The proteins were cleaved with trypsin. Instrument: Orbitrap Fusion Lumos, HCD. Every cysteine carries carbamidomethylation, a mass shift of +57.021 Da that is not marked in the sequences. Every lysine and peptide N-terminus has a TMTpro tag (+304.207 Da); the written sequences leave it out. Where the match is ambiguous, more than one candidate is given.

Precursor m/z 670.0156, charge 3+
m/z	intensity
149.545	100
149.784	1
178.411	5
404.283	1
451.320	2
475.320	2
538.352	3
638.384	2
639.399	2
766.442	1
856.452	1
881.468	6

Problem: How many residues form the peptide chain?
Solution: Peptide length = 13 residues.

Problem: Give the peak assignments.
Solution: y1 (451.320), y2 (538.352), y3 (639.399), y5 (856.452), b1 (404.283), b2 (475.320), b3 (638.384), b4 (766.442), b5 (881.468)

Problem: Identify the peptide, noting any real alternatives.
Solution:
* VAYQDPSSGCTSK (confidence 99%)

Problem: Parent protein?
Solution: Ras and Rab interactor 1 (RIN1, Q13671), residues 630 to 642.